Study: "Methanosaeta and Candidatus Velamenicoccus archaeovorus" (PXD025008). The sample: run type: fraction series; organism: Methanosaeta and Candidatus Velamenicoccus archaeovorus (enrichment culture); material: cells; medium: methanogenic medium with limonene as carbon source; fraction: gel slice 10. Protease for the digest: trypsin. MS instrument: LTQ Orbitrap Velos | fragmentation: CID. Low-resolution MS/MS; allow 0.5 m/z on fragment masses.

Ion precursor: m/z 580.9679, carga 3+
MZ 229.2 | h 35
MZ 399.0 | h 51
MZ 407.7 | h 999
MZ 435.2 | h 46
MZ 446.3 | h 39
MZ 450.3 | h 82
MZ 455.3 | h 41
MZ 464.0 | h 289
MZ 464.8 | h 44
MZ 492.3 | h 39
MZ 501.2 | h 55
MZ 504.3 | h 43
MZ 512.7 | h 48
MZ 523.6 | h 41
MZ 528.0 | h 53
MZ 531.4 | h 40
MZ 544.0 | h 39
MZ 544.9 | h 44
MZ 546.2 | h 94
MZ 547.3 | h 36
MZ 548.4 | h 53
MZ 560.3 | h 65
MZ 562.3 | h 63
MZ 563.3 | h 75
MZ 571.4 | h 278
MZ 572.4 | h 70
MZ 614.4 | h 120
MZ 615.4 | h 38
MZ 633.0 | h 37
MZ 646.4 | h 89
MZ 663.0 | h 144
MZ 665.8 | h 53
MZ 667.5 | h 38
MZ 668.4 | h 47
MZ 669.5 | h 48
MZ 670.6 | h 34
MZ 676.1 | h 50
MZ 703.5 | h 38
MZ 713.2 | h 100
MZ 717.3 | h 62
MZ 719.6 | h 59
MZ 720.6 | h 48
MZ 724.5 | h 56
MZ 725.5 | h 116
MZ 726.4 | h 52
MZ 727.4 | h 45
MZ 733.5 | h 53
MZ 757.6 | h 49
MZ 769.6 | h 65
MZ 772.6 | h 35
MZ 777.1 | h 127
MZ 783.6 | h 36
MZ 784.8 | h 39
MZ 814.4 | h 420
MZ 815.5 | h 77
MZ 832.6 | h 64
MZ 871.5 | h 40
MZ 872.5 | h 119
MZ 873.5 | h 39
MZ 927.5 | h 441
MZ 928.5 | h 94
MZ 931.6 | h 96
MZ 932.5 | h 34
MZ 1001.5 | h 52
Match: TSIVHFEIPADDIQR, 99%
Modified residues: none
Formula: C77H121N21O25
Monoisotopic mass: 1739.8842 Da
Error: -1.4 ppm
Matched intensity: 43%
Bonds covered: 4 of 14
Order not fixed by the main ion series: T1-S2, I3-P9, D12-R15
Peaks accounted for: y7++ or b7++ = 407.7 | y8 or b8 = 927.5 | y7 or b7 = 814.4 | y8++ or b8++ = 464.0 | y13++ = 777.1 | y5 = 646.4 | y6 = 717.3 | b10++ = 548.4 | y4 = 531.4